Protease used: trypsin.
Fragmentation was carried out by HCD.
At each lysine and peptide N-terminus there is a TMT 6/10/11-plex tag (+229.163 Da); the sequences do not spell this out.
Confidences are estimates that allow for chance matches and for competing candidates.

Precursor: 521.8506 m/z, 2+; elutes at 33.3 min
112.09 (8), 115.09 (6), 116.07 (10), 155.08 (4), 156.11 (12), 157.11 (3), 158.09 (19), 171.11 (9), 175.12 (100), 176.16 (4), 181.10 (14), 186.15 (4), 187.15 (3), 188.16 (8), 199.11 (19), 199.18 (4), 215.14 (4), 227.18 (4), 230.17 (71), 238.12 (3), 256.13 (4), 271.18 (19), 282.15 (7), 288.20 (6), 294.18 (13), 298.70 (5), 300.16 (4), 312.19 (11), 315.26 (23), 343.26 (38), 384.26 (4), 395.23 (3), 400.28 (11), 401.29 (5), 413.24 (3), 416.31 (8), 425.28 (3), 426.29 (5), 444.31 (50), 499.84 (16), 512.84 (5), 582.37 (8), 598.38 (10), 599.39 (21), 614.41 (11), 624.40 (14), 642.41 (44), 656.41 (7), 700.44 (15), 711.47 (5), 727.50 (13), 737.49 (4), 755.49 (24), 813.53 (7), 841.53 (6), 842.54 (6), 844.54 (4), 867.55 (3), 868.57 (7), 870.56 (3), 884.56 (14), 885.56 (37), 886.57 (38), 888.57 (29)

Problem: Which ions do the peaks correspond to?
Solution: 175.12 is y(1) +R, 288.20 is y(2) +L, 401.29 is y(3) +I, 599.39 is y(5) +PT, 700.44 is y(6) +T, 343.26 is b(1) +L, 444.31 is b(2) +T, 642.41 is b(4) +PT, 755.49 is b(5) +I, 157.11 is y(1)-H2O, 158.09 is y(1)-NH3, 271.18 is y(2)-NH3, 384.26 is y(3)-NH3, 582.37 is y(5)-NH3, 426.29 is b(2)-H2O, 624.40 is b(4)-H2O, 737.49 is b(5)-H2O, 315.26 is a(1), 416.31 is a(2), 614.41 is a(4), 727.50 is a(5), 512.84 is prec-H2O(2+), 171.11 is internal TP-CO, 181.10 is internal TP-H2O, 187.15 is internal TI-CO, 199.11 is internal TP, 199.18 is internal IL-CO, 215.14 is internal TI, 227.18 is internal IL, 282.15 is internal TPT-H2O, 294.18 is internal PTI-H2O, 300.16 is internal TPT, 312.19 is internal PTI, 413.24 is internal TPTI, 425.28 is internal PTIL, 112.09 is imm R-NH3, 230.17 is whole tag

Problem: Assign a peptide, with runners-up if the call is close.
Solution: LTPTILR
Confidence: 98%

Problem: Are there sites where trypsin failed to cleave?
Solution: Missed cleavages: none.

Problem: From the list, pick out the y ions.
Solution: y1, y2, y3, y5 and y6.

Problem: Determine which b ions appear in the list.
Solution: b1, b2, b4 and b5.